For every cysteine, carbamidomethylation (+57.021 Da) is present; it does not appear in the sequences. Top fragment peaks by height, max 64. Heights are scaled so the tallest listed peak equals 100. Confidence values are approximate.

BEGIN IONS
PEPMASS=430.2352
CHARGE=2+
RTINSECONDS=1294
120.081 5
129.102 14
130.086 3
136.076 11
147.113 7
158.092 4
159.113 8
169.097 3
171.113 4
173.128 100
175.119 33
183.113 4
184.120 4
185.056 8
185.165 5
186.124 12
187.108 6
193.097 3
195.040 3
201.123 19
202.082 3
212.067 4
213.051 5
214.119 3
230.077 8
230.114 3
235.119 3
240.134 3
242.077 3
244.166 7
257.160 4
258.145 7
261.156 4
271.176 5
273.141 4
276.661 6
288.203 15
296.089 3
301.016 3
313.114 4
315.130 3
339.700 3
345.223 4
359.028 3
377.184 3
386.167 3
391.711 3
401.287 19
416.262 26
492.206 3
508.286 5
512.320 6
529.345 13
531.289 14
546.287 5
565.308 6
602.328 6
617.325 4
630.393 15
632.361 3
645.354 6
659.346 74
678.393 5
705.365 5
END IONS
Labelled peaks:
175.12 → y1+
345.22 → y3+
416.26 → y4+
531.29 → y5+
602.33 → y6+
659.35 → y7+
201.12 → b2+
258.15 → b3+
158.09 → y1-NH3+
257.16 → y2-NH3+
183.11 → b2-H2O+
240.13 → b3-H2O+
173.13 → a2+
171.11 → internal LG
315.13 → internal GADA
Best candidate: SLGADAAVR (prob. 0.99)
PTMs: none; Calculated mass: 858.4559 Da; Precursor mass error: -0.1 ppm; Share of listed intensity explained: 52%; Bonds covered: 6 of 8; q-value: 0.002; Precursor neutral mass: 858.456 Da

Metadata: Experimental condition: organism: human gut microbiota; material: fecal microbes (stool). The digesting enzyme was trypsin. Setup: Orbitrap Fusion, HCD.